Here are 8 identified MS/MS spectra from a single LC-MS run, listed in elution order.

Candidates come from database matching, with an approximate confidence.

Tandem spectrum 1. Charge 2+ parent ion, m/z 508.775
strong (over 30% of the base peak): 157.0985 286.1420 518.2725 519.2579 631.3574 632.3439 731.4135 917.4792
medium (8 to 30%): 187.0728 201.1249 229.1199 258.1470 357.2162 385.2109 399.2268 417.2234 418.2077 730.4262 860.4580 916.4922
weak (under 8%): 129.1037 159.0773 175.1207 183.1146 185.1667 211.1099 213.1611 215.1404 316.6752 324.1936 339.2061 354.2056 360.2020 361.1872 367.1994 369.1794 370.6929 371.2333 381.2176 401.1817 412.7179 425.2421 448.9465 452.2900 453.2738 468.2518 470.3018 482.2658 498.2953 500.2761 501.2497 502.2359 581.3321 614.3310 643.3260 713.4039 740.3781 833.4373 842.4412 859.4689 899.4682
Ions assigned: 175.12 [y1], 361.19 [y3], 418.21 [y4], 519.26 [y5], 632.34 [y6], 316.68 [y6++], 731.41 [y7], 860.46 [y8], 917.48 [y9], 157.10 [b2], 286.14 [b3], 385.21 [b4], 498.30 [b5], 842.44 [b9], 401.18 [y4-NH3], 501.25 [y5-H2O], 502.24 [y5-NH3], 614.33 [y6-H2O], 713.40 [y7-H2O], 899.47 [y9-H2O], 367.20 [b4-H2O], 581.33 [b6-H2O], 129.10 [a2], 258.15 [a3], 357.22 [a4], 470.30 [a5], 159.08 [internal-TG], 185.17 [internal-VI-CO], 187.07 [internal-GE], 201.12 [internal-EV-CO], 211.11 [internal-EV-H2O], 213.16 [internal-VI], 215.14 [internal-IT], 229.12 [internal-EV], 371.23 [internal-VITG], 399.23 [internal-GEVI]
Proposed peptides: {"VGEVITGGQ[Deamidated]R": "near certain"}
Chemical formula: C42H73N13O16
Neutral mass: 1015.535 Da

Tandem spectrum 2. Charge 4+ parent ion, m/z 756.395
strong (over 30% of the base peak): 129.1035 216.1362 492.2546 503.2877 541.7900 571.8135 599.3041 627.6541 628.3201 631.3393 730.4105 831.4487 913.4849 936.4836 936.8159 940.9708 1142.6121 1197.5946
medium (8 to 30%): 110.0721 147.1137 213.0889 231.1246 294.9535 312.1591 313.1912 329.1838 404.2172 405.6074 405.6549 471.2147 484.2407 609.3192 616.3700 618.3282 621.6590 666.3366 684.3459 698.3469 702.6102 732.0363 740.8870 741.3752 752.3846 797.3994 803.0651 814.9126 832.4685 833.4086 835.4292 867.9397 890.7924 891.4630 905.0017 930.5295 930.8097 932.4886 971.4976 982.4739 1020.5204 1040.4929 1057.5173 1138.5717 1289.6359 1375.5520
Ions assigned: 147.11 [y1], 404.22 [y3], 503.29 [y4], 616.37 [y5], 730.41 [y6], 930.53 [y8], 1142.61 [y10], 571.81 [y10++], 913.48 [y16++], 609.32 [y16+++], 1020.52 [y18++], 890.79 [y23+++], 936.48 [y24+++], 702.61 [y24++++], 216.14 [b2], 484.24 [b4], 741.38 [b6], 492.25 [b8++], 541.79 [b9++], 1197.59 [b10], 599.30 [b10++], 940.97 [b16++], 627.65 [b16+++], 698.35 [b18+++], 803.07 [b21+++], 129.10 [y1-H2O], 814.91 [b14-H2O++], 1138.57 [b20-NH3++], 213.09 [internal-DP], 312.16 [internal-VDP], 313.19 [internal-PSK], 329.18 [internal-TNI], 684.35 [internal-PSKHSF], 110.07 [imm(H)], 936.82 [y24+++ iso1]
Proposed peptides: {"SKHMEKLEVDPSKHSFPDVTNIVQEK": "near certain"}
Chemical formula: C132H212N36O43S
Neutral mass: 3021.551 Da

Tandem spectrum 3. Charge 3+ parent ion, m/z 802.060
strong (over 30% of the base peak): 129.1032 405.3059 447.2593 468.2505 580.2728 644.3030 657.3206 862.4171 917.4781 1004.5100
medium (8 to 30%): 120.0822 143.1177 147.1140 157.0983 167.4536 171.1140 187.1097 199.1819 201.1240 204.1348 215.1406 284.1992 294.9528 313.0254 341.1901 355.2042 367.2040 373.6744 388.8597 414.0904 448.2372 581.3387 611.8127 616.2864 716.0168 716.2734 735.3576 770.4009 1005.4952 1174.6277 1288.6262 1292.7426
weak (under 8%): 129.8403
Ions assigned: 147.11 [y1], 204.13 [y2], 341.19 [y3], 657.32 [y6], 770.40 [y7], 917.48 [y8], 1004.51 [y9], 1174.63 [y11], 580.27 [b10++], 644.30 [b12++], 129.10 [y1-H2O], 187.11 [y2-NH3], 448.24 [b8-H2O++], 735.36 [b14-H2O++], 143.12 [internal-IG-CO], 171.11 [internal-IG], 201.12 [internal-LS], 120.08 [imm(F)]
Proposed peptides: {"RHFIGNTSMDAGLSFIMANHGK": "very likely"}
Chemical formula: C104H162N32O30S2
Neutral mass: 2403.158 Da

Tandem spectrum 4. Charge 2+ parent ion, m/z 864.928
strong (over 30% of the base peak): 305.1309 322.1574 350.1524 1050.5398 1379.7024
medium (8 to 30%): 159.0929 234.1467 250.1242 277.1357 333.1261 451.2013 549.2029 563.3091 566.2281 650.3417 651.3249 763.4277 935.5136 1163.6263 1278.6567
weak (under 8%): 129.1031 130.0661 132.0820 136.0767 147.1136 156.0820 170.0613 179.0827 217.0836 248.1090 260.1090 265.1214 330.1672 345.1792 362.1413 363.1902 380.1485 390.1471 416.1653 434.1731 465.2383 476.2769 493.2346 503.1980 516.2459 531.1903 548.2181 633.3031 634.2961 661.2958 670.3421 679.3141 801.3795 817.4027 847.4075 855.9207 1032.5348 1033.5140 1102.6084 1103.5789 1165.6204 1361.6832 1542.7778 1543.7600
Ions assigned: 147.11 [y1], 234.15 [y2], 363.19 [y3], 476.28 [y4], 563.31 [y5], 650.34 [y6], 763.43 [y7], 935.51 [y9], 1050.54 [y10], 1163.63 [y11], 1278.66 [y12], 1379.70 [y13], 1542.78 [y14], 350.15 [b2], 451.20 [b3], 566.23 [b4], 679.31 [b5], 129.10 [y1-H2O], 345.18 [y3-H2O], 1032.53 [y10-H2O], 1033.51 [y10-NH3], 1361.68 [y13-H2O], 548.22 [b4-H2O], 322.16 [a2], 855.92 [p-H2O++], 217.08 [internal-TD], 265.12 [internal-YT], 330.17 [internal-TDI], 380.15 [internal-YTD], 493.23 [internal-YTDI], 136.08 [imm(Y)], 159.09 [imm(W)]
Proposed peptides: {"WYTDIN[Deamidated]ATLSSLESK": "near certain"}
Chemical formula: C77H117N17O28
Neutral mass: 1727.841 Da

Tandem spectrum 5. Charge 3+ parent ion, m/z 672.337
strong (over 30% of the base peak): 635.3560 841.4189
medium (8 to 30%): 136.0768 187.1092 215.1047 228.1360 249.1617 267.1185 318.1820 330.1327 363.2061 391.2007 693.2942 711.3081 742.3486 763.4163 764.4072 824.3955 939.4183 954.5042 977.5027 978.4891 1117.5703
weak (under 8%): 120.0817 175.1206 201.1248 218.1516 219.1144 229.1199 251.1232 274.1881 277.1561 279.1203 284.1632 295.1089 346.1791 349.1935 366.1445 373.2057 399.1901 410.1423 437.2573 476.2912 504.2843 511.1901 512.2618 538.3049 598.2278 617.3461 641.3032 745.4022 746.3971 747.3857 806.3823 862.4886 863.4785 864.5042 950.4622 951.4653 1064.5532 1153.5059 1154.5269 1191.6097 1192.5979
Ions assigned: 175.12 [y1], 274.19 [y2], 437.26 [y3], 538.30 [y4], 635.36 [y5], 318.18 [y5++], 763.42 [y6], 862.49 [y7], 977.50 [y8], 1191.61 [y10], 295.11 [b2], 410.14 [b3], 511.19 [b4], 598.23 [b5], 711.31 [b6], 824.40 [b7], 939.42 [b8], 1153.51 [b10], 617.35 [y5-H2O], 745.40 [y6-H2O], 746.40 [y6-NH3], 373.21 [y6-H2O++], 693.29 [b6-H2O], 806.38 [b7-H2O], 267.12 [a2], 187.11 [internal-DV-CO], 201.12 [internal-SL], 215.10 [internal-DV], 228.14 [internal-VQ], 229.12 [internal-ID], 330.13 [internal-DVD], 136.08 [imm(Y)]
Proposed peptides: {"YMDTSLIDVDVQPTYVR": "near certain"}
Chemical formula: C89H139N21O30S
Neutral mass: 2013.989 Da

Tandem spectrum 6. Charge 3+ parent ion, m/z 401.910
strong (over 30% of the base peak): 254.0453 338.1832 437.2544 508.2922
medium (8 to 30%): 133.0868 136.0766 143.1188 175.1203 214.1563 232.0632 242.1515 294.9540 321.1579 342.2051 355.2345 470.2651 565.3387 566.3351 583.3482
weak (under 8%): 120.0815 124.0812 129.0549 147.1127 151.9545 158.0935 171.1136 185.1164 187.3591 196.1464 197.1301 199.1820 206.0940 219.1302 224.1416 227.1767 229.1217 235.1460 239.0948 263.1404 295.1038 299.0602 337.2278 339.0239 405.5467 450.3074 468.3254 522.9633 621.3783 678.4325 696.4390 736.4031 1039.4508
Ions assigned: 175.12 [y1], 338.18 [y2], 437.25 [y3], 219.13 [y3++], 508.29 [y4], 621.38 [y5], 736.40 [y6], 242.15 [b2], 355.23 [b3], 468.33 [b4], 583.35 [b5], 696.44 [b6], 158.09 [y1-NH3], 321.16 [y2-NH3], 224.14 [b2-H2O], 337.23 [b3-H2O], 450.31 [b4-H2O], 565.34 [b5-H2O], 214.16 [a2], 143.12 [internal-AV-CO], 171.11 [internal-AV], 199.18 [internal-II-CO], 227.18 [internal-II], 229.12 [internal-LD], 235.15 [internal-VY-CO], 263.14 [internal-VY], 342.21 [internal-ILD], 136.08 [imm(Y)]
Proposed peptides: {"QIILDLAVYR": "near certain"}
Chemical formula: C56H94N14O15
Neutral mass: 1202.708 Da

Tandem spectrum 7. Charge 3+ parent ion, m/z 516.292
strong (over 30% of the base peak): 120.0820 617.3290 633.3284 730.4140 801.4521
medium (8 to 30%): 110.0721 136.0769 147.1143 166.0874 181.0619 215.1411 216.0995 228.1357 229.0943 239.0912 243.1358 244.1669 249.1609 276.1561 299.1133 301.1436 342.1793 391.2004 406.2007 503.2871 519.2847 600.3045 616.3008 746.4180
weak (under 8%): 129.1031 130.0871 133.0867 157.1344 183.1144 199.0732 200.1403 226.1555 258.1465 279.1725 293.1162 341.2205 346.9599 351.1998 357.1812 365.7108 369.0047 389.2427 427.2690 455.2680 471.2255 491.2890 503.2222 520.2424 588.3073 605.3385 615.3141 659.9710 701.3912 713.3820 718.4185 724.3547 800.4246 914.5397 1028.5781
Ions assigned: 147.11 [y1], 276.16 [y2], 389.24 [y3], 503.29 [y4], 617.33 [y5], 730.41 [y6], 365.71 [y6++], 801.45 [y7], 914.54 [y8], 1028.58 [y9], 243.14 [b2], 406.20 [b3], 519.28 [b4], 633.33 [b5], 746.42 [b6], 129.10 [y1-H2O], 130.09 [y1-NH3], 258.15 [y2-H2O], 600.30 [y5-NH3], 713.38 [y6-NH3], 615.31 [b5-H2O], 616.30 [b5-NH3], 800.42 [b7-NH3], 215.14 [a2], 491.29 [a4], 718.42 [a6], 200.14 [internal-LN-CO], 228.14 [internal-LN], 229.09 [internal-NN], 293.12 [internal-EY], 341.22 [internal-LNL], 342.18 [internal-LNN], 357.18 [internal-NIE], 391.20 [internal-YLN], 455.27 [internal-LNNI], 471.23 [internal-NNIE], 520.24 [internal-EYLN], 136.08 [imm(Y)]
Proposed peptides: {"LEYLNLALNNIEK": "near certain"}
Chemical formula: C70H115N17O22
Neutral mass: 1545.854 Da

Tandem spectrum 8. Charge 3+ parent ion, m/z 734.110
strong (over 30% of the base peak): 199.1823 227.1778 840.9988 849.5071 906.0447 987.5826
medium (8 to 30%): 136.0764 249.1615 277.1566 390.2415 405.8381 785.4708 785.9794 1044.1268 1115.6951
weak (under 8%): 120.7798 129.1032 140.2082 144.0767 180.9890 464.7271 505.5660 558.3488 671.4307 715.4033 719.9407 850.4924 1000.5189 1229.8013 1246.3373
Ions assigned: 1115.70 [y10], 558.35 [y10++], 671.43 [y12++], 785.47 [y14++], 849.51 [y15++], 906.04 [y16++], 987.58 [y17++], 1044.13 [y18++], 227.18 [b2], 390.24 [b3], 129.10 [y1-H2O], 719.94 [y13-NH3++], 841.00 [y15-NH3++], 199.18 [a2], 249.16 [internal-LY-CO], 277.16 [internal-LY], 136.08 [imm(Y)], 785.98 [y14++ iso1]
Proposed peptides: {"ILYLQNNLIGKIENVSKLK": "very likely"}
Chemical formula: C101H174N26O28
Neutral mass: 2199.308 Da

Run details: The origin of the sample is Homo sapiens. Protease used: trypsin. Tandem mass spectra were obtained by HCD.